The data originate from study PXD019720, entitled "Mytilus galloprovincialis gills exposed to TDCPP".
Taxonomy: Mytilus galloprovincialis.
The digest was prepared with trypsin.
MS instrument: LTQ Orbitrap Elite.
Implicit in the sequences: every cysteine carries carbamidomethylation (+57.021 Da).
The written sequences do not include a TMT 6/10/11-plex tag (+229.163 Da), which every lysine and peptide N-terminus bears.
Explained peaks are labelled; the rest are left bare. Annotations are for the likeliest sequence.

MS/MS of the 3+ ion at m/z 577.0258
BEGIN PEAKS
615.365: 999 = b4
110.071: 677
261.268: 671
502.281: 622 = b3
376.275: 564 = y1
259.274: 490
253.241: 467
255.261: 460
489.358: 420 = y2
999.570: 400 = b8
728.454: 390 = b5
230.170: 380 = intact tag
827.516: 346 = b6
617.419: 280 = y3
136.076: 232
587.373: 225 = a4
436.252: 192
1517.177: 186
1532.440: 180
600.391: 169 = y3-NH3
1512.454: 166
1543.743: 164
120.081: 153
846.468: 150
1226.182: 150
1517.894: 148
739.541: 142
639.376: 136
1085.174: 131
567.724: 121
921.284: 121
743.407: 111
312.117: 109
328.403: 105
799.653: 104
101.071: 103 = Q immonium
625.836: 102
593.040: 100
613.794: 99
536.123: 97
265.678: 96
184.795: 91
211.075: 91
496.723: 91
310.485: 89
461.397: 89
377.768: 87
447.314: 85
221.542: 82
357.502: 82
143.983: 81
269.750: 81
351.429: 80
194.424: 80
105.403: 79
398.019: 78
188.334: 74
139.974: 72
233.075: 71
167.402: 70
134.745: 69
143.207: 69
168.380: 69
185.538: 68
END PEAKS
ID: GNTILVGDLQLK
ID confidence: 99%
Modified residues: only the fixed ones | Formula: C72[13C]8H139N17[15N]2O22 | Calculated mass: 1728.0551 Da | Error: +0.3 ppm | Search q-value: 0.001 | Residues the ladder does not order: G1-T3, G7-D8